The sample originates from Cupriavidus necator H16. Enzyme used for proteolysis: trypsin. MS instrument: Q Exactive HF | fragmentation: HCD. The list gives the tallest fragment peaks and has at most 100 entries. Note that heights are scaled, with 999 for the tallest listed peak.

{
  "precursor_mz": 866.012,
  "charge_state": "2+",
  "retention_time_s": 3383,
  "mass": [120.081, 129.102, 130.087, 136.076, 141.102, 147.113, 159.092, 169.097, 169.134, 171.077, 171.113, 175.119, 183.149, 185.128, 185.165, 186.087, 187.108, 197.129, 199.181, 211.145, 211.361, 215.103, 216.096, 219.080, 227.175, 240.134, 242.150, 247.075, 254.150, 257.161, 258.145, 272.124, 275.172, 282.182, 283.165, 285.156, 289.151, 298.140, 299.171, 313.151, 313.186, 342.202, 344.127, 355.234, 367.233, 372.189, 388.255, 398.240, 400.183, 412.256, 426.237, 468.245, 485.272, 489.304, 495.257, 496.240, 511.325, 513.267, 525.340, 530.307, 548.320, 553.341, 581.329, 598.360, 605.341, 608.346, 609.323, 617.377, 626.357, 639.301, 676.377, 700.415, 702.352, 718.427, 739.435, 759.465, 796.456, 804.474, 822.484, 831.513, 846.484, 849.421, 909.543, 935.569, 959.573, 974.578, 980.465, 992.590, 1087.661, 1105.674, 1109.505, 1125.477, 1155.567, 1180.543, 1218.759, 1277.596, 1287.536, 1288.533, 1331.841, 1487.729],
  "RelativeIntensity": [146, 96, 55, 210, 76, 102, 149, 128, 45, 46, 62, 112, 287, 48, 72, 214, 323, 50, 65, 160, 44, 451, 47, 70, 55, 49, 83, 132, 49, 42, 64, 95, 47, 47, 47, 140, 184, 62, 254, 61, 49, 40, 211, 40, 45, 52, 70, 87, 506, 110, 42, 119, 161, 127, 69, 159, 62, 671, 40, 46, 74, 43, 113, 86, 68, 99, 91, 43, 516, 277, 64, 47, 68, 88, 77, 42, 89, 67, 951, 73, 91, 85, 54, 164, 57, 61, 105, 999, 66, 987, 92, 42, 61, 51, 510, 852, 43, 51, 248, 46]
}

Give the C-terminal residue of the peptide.
The residue is lysine (K).

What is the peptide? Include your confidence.
DVGQLILGLPVHTLQK, very strong, 99%

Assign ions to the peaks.
y1-H2O: 129.102
y1-NH3: 130.087
y1: 147.113
int. PV-CO: 169.134
int. LG: 171.113
int. LP-CO: 183.149
int. GQ: 186.087
a2: 187.108
int. PV: 197.129
int. LI-CO: 199.181
int. LP: 211.145
b2: 215.103
int. LI: 227.175
int. QL: 242.150
y2-H2O: 257.161
y2-NH3: 258.145
b3: 272.124
y2: 275.172
int. VGQ: 285.156
int. GQL: 299.171
int. QLI: 355.234
int. GLPV: 367.233
a4: 372.189
y3: 388.255
int. VGQL: 398.240
b4: 400.183
int. GQLI: 412.256
a5: 485.272
y4: 489.304
b5-H2O: 495.257
b5-NH3: 496.240
b5: 513.267
int. PVHTL: 548.320
y10++: 553.341
a6: 598.360
b6-H2O: 608.346
b6-NH3: 609.323
b6: 626.357
int. PVHTLQ: 676.377
b7: 739.435
b8: 796.456
y7-H2O: 804.474
y7: 822.484
b9: 909.543
y8: 935.569
y9-H2O: 974.578
y9: 992.590
b11-H2O: 1087.661
y11: 1218.759
y12: 1331.841